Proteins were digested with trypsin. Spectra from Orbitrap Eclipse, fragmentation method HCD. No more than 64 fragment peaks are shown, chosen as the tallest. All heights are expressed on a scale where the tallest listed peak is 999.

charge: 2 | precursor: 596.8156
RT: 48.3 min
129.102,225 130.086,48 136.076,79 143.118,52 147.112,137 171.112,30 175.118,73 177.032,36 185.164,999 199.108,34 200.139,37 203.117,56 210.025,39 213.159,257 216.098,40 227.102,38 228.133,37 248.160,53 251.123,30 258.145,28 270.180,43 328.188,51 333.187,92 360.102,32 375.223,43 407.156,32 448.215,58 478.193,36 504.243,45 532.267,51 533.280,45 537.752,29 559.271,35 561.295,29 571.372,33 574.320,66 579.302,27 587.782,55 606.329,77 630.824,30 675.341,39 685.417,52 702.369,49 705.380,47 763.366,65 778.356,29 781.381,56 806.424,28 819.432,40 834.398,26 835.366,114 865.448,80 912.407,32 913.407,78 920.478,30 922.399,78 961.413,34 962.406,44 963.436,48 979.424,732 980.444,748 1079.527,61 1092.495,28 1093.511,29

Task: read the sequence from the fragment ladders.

The precursor at m/z 596.8156 with charge 2+ has a neutral mass of 1191.617 Da.

The y-ion series, read from the C-terminus, with a start of 19.018 (water plus a proton):
y1 147.112: +128.094 = K
y3 375.223: +228.111 = possibly D + L/I, or E + V, or M + P
y5 574.320: +199.097 = possibly A + Q
y6 702.369: +128.049 = Q
y7 865.448: +163.079 = Y
y9 1079.527: +214.079 = possibly D + V
Gap from the last y ion to MH+: 113.10 = L/I

b ions in order from the N-terminus, measured from a proton (1.007):
b2 213.159: +212.152 = possibly L/I + V
b3 328.188: +115.029 = D

Joining the ladders at b 213.159 and y 1079.527: 99.05 = V

Sequence with mass gaps: LVDYQ<gap 199.097><gap 228.111>K. L is written for L/I.

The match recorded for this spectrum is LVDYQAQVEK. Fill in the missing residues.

The gap of 199.097 is AQ, calculated 199.096.
The gap of 228.111 is VE, calculated 228.111.
Peptide mass: 1191.614 Da (calculated).

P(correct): 0.90
Fragment matches:
147.112  y1 +K
375.223  y3 +VE
574.320  y5 +AQ
702.369  y6 +Q
865.448  y7 +Y
1079.527  y9 +VD
213.159  b2 +LV
328.188  b3 +D
129.102  y1-H2O
130.086  y1-NH3
258.145  y2-H2O
963.436  y8-NH3
185.164  a2
407.156  internal DYQ
478.193  internal DYQA
136.076  Y immonium